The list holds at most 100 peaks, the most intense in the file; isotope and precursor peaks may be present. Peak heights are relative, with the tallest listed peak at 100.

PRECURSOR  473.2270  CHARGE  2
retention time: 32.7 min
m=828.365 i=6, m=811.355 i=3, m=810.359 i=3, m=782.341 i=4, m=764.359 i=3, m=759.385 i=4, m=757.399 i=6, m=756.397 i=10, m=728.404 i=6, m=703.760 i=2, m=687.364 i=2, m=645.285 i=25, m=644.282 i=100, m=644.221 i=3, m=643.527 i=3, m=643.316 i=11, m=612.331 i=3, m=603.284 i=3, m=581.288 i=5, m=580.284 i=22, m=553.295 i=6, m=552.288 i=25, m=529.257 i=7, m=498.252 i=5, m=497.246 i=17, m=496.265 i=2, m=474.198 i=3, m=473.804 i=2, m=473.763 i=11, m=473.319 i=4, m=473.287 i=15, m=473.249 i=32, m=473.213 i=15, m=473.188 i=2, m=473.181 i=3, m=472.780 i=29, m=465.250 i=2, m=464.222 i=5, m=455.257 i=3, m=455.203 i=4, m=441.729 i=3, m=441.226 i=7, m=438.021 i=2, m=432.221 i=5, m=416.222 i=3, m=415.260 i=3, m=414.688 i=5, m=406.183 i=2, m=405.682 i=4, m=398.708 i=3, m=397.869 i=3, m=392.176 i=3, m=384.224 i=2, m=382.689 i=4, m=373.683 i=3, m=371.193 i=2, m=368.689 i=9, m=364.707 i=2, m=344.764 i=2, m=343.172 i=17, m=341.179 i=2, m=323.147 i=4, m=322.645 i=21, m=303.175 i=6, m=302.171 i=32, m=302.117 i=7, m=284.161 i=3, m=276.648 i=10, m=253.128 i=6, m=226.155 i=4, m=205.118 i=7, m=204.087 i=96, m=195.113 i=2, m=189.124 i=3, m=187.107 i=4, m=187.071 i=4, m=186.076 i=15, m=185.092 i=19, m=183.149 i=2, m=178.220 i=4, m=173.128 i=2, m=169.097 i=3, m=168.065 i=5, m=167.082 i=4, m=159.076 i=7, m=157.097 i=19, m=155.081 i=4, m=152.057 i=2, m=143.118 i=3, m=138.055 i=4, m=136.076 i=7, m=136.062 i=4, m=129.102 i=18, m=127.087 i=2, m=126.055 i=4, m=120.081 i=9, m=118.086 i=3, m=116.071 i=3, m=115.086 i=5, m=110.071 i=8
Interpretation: DARPGM[Oxidation]PSV (99%)
PTMs: oxidation on M6
Backbone bonds with an ion: 6 of 8
Protein: RNA-binding protein 12 (RBM12, Q9NTZ6)
Position in protein: 749-757
Taxon: Homo sapiens
Residues the ladder does not order: D1-A2, P4-G5
Interpreted peaks:
118.09 → y1 +V
205.12 → y2 +S
302.17 → y3 +P
603.28 → y6 +PGM[Oxidation]
759.39 → y7 +R
187.07 → b2 +DA
343.17 → b3 +R
497.25 → b5 +PG
644.28 → b6 +M[Oxidation]
322.65 → b6(2+)
828.37 → b8 +PS
414.69 → b8(2+)
187.11 → y2-H2O
284.16 → y3-H2O
371.19 → y7-H2O(2+)
580.28 → b6-CH4SO
810.36 → b8-H2O
405.68 → b8-H2O(2+)
159.08 → a2
441.23 → prec-CH4SO(2+)
464.22 → prec-H2O(2+)
302.12 → PGM[Oxidation] internal
303.18 → y3 13C
323.15 → b6(2+) 13C
406.18 → b8-H2O(2+) 13C
441.73 → prec-CH4SO(2+) 13C
498.25 → b5 13C
581.29 → b6-CH4SO 13C
645.29 → b6 13C
811.36 → b8-H2O 13C

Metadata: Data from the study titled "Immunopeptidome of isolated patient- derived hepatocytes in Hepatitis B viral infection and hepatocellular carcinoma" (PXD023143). In terms of species, the sample is from Homo sapiens. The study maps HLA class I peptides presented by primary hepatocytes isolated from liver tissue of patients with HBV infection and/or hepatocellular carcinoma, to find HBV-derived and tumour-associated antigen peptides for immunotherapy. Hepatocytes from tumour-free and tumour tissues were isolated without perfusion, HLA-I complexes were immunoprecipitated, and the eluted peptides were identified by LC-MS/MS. The sample: extract: HLA-I bound peptides (immunoprecipitation). Note that the peptides were measured with no protease digestion. Spectra were recorded on Orbitrap Fusion Lumos using HCD fragmentation.